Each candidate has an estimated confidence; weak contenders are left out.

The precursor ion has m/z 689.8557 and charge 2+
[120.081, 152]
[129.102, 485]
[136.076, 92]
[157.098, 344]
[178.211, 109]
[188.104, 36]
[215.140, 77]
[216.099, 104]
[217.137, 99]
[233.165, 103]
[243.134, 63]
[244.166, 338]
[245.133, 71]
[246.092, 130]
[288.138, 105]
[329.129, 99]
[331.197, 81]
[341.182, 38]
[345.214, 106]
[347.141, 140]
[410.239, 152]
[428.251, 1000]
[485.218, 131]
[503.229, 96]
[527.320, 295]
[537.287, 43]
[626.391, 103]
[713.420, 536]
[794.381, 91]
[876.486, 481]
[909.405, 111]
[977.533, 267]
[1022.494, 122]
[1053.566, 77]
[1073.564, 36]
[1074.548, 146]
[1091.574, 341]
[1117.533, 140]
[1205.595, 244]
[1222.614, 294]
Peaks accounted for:
- y2+ +PK, 244.166
- y3+ +S, 331.197
- y4+ +P, 428.251
- y5+ +V, 527.320
- y6+ +V, 626.391
- y7+ +S, 713.420
- y8+ +Y, 876.486
- y9+ +T, 977.533
- y10+ +N, 1091.574
- y11+ +M, 1222.614
- b1+ +(+43.01)-I, 157.098
- b2+ +M, 288.138
- b4+ +NT, 503.229
- y4-H2O+, 410.239
- y10-H2O+, 1073.564
- y10-NH3+, 1074.548
- y10-H2O++, 537.287
- y11-NH3+, 1205.595
- b4-H2O+, 485.218
- b10-H2O+, 1117.533
- a1+, 129.102
- internal NT-CO, 188.104
- internal NT, 216.099
- internal MN, 246.092
- internal MNT-H2O, 329.129
- internal MNT, 347.141
- Imm-Y, 136.076
Best hit: (+43.01)-IMNTYSVVPSPK (prob. 0.85); anything else (prob. 0.15)
PTMs: carbamylation on the N-terminus
Elemental formula: C61H99N15O19S
Precursor error: +0.4 ppm
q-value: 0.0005
Order not fixed by the main ion series: P11-K12

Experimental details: Species in the dataset: Spodoptera frugiperda and Trichoplusia ni. Sample details: strain: High Five; material: cells; extract: tryptic peptides, high pH reversed-phase prefractionated; method: MaxQuant Andromeda peak list, HCD FTMS. The protein sample was treated with trypsin for digestion. These are deconvoluted peaks, so an ion of higher charge, the precursor included, can appear at its 1+ m/z.